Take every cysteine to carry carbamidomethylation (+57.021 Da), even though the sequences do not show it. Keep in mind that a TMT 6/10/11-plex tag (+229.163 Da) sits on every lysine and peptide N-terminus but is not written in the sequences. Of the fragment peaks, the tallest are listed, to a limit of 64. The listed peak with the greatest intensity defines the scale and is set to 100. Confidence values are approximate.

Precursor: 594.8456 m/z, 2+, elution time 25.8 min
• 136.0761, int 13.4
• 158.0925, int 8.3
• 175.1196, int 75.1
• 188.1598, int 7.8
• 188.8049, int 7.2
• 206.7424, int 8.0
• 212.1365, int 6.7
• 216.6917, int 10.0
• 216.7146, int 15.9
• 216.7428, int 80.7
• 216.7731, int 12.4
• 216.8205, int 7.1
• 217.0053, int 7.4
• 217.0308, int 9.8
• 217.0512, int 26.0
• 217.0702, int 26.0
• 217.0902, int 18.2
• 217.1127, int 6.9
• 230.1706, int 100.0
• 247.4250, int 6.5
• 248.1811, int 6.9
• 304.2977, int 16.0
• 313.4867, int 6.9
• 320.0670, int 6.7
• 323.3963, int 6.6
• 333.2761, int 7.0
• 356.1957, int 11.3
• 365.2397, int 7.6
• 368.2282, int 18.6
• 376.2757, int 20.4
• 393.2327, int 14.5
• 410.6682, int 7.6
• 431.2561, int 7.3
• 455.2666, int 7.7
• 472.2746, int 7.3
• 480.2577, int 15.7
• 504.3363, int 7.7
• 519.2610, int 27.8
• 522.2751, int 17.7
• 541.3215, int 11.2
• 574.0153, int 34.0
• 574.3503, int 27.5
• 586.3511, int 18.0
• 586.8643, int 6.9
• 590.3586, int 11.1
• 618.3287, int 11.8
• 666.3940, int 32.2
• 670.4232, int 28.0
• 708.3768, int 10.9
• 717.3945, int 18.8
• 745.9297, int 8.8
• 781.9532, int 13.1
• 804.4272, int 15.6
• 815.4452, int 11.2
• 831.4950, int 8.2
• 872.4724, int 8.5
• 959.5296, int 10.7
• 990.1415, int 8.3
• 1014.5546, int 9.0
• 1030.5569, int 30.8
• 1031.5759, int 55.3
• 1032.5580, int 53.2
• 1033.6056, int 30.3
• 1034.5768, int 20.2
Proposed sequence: SSDVVSPLR
Confidence: 99%
PTMs: only the fixed ones; Formula: C48[13C]4H90N13[15N]O17; Mass error: +4.5 ppm; Matched intensity: 29%
Annotation: 158.0925 = y1-NH3; 175.1196 = y1; 230.1706 = cleaved tag; 368.2282 = y3-NH3; 393.2327 = y7^2; 455.2666 = y4-NH3; 519.2610 = b3; 618.3287 = b4; 670.4232 = y6; 717.3945 = b5; 804.4272 = b6; 872.4724 = y8; 1014.5546 = b8

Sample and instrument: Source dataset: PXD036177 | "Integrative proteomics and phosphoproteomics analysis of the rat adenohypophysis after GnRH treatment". Sample: Rattus norvegicus. Experimental condition: material: adenohypophysis; multiplexed conditions: negative control and GnRH (gonadorelin) treated. Protein cleavage by trypsin. The peptide ions were fragmented by HCD; the mass spectrometer was Q Exactive HF.